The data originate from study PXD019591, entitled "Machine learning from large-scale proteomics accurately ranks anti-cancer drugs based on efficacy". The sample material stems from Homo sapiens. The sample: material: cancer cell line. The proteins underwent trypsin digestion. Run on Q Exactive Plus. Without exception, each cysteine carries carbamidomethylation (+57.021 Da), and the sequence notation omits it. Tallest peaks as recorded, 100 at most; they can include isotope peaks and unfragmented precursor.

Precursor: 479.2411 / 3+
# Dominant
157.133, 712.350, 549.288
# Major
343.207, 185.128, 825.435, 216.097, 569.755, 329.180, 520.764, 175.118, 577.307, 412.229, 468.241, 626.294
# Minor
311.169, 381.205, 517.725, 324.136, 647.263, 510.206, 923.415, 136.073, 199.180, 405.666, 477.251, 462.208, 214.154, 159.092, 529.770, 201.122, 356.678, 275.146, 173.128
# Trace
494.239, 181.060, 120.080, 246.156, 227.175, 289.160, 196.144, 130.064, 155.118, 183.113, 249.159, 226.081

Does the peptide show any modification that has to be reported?
Yes, the peptide carries phosphorylation on S9.

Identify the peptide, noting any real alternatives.
1) ALLSQLYHS(ph)PAR - 0.99

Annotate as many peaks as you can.
175.118 (y1); 246.156 (y2); 343.207 (y3); 510.206 (y4); 647.263 (y5); 324.136 (y5++); 405.666 (y6++); 923.415 (y7); 462.208 (y7++); 569.755 (y9++); 626.294 (y10++); 185.128 (b2); 412.229 (y4-H3PO4); 549.288 (y5-H3PO4); 275.146 (y5-H3PO4++); 712.350 (y6-H3PO4); 356.678 (y6-H3PO4++); 825.435 (y7-H3PO4); 477.251 (y8-H3PO4++); 517.725 (y8-NH3++); 520.764 (y9-H3PO4++); 577.307 (y10-H3PO4++); 157.133 (a2); 173.128 (LS-CO internal); 183.113 (LS-H2O internal); 199.180 (LL-CO internal); 201.122 (LS internal); 216.097 (SQ internal); 227.175 (LL internal); 311.169 (LSQ-H2O internal); 329.180 (LSQ internal); 136.073 (imm Y)

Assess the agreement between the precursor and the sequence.
By calculation the m/z is 479.2413, which means an error of -0.4 ppm.

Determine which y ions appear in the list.
y1, y2, y3, y4, y5, y6, y7, y9 and y10.